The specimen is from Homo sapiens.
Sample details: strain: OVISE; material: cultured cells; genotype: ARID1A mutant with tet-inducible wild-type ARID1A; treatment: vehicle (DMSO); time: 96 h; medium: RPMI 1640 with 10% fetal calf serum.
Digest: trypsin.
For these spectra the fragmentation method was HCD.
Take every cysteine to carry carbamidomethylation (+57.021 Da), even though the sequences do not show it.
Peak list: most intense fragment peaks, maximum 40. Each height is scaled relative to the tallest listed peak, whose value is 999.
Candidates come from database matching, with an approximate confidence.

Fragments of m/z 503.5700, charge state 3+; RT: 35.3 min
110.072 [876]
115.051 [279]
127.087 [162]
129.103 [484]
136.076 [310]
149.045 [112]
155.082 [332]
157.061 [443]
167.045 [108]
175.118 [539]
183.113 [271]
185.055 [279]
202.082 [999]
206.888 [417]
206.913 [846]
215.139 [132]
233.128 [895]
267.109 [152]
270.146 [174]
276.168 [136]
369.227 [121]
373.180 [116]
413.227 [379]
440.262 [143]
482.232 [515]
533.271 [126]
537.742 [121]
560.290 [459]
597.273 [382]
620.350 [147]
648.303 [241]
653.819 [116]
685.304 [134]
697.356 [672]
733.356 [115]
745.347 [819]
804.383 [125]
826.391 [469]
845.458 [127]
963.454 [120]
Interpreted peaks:
- y1, 175.118
- y2, 276.168
- y3, 413.227
- y4, 560.290
- y5, 697.356
- y6, 826.391
- y7, 963.454
- y7(2+), 482.232
- y9(2+), 597.273
- y10(2+), 653.819
- b2, 202.082
- y8-H2O(2+), 537.742
- b2-NH3, 185.055
- int. LT, 215.139
- int. EH, 267.109
- immonium H, 110.072
Peptide matches:
1. SNLTEHEHFHTR isolated at M+1 - fairly confident, 90%
Modified residues: none
Monoisotopic mass: 1506.6964 Da
Explained intensity: 47%